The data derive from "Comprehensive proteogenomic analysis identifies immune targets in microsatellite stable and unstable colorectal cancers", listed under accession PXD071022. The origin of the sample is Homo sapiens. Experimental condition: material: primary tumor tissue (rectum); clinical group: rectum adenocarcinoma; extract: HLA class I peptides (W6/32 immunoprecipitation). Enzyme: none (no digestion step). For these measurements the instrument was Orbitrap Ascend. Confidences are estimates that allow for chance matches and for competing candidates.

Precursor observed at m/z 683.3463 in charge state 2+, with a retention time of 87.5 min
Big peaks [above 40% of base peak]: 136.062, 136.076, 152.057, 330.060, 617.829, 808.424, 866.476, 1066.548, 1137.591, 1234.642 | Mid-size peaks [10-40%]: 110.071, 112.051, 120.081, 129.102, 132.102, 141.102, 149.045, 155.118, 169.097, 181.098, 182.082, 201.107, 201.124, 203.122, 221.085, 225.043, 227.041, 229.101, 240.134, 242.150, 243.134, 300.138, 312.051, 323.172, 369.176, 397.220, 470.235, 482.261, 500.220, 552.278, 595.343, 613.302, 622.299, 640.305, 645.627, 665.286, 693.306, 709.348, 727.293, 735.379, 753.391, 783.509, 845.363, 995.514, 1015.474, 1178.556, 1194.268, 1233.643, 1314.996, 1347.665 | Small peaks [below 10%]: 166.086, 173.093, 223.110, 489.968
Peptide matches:
1. MPAAELLQDHQL (prob. 99%)
Monoisotopic mass: 1364.6758 Da; Mass error: +1.6 ppm; Bond coverage: 9 of 11; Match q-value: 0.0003; From protein: Uncharacterized protein KIAA2013 (KIAA2013, Q8IYS2); Stretches of unproven order: Q8-D9, H10-Q11
Ion assignments: 110.071 -> imm H, 132.102 -> y1, 201.107 -> a2, 229.101 -> b2, 240.134 -> int. PAA, 242.150 -> y2-H2O, 243.134 -> y2-NH3, 300.138 -> b3, 369.176 -> int. PAAE, 397.220 -> y3, 482.261 -> int. PAAEL, 500.220 -> b5, 595.343 -> int. PAAELL, 613.302 -> b6, 617.829 -> y11(2+), 622.299 -> y5-H2O, 640.305 -> y5, 735.379 -> y6-H2O, 753.391 -> y6, 866.476 -> y7, 995.514 -> y8, 1066.548 -> y9, 1137.591 -> y10, 1234.642 -> y11